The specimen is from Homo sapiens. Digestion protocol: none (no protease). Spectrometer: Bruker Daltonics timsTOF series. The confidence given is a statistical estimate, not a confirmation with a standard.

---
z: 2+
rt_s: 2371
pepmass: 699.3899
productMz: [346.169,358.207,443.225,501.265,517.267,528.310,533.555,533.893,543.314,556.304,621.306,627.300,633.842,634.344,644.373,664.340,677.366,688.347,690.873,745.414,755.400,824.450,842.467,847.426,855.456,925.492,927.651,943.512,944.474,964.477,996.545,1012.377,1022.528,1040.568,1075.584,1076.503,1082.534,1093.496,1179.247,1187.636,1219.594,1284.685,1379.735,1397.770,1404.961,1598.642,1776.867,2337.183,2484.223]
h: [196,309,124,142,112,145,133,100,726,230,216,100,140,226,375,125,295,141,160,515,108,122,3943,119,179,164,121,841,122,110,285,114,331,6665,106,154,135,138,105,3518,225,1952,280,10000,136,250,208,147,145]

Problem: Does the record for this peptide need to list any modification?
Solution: The answer is no.

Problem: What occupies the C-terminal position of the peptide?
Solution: Arginine, written R.

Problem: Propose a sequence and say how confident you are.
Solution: IPFPTPTTPLTGR
Estimated confidence: very high
Lower-ranked matches: none

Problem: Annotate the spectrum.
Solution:
* 346.169 = int(FPT)
* 358.207 = b(3)
* 443.225 = int(PFPT)
* 528.310 = a(5)
* 543.314 = y(5)
* 556.304 = b(5)
* 633.842 = y(12)-H2O++
* 644.373 = y(6)
* 690.873 = precursor-NH3++
* 745.414 = y(7)
* 824.450 = y(8)-H2O
* 842.467 = y(8)
* 855.456 = b(8)
* 925.492 = y(9)-H2O
* 943.512 = y(9)
* 1040.568 = y(10)
* 1187.636 = y(11)
* 1284.685 = y(12)
* 1397.770 = precursor

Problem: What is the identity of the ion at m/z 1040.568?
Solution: m/z 1040.568: y(10), the last 10 residues (PTPTTPLTGR), charge 1+.

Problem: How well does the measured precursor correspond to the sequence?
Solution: theoretical_mz=699.3930; error=-4.4 ppm.

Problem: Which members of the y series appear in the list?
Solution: y5, y6, y7, y8, y9, y10, y11 and y12.